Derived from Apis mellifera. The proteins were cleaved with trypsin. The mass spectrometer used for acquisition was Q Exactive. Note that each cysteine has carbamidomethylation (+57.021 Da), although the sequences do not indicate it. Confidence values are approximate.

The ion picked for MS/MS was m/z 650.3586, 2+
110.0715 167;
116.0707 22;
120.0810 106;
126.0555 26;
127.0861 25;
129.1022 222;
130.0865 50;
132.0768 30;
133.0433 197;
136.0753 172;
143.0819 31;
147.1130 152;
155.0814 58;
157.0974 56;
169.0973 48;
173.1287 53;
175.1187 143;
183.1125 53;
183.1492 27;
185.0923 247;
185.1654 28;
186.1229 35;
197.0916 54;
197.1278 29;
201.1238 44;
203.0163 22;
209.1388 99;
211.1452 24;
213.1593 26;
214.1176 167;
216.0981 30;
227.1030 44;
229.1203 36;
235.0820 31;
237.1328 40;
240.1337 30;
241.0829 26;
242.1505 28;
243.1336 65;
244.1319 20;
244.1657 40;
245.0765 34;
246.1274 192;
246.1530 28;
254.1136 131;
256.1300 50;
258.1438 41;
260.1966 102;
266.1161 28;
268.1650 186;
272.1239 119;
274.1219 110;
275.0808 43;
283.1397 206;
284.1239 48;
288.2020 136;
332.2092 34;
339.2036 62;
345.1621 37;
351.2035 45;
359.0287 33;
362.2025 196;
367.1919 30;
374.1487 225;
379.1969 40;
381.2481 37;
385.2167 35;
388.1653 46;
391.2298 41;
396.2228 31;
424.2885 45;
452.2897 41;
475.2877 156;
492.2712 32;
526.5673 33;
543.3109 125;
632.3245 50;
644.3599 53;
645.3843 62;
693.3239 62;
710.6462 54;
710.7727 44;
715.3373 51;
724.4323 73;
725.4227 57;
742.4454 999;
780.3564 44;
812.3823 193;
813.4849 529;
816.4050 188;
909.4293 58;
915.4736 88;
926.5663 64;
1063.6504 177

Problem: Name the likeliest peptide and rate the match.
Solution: {"VNCIAPGIINTK": "99%"}

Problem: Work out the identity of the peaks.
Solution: 147.11 -> y1, 362.20 -> y3, 475.29 -> y4, 645.38 -> y6, 742.45 -> y7, 813.48 -> y8, 926.57 -> y9, 214.12 -> b2, 374.15 -> b3, 129.10 -> y1-H2O, 130.09 -> y1-NH3, 724.43 -> y7-H2O, 725.42 -> y7-NH3, 197.09 -> b2-NH3, 186.12 -> a2, 268.17 -> PGI internal, 339.20 -> IAPG internal, 381.25 -> PGII internal, 388.17 -> NCI internal, 133.04 -> C(cam) immonium

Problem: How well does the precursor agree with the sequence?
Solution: The deviation from the calculated m/z of 650.3581 is +0.8 ppm.

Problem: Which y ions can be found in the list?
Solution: y1, y3, y4, y6, y7, y8 and y9.

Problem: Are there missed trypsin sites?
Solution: Missed cleavages: none.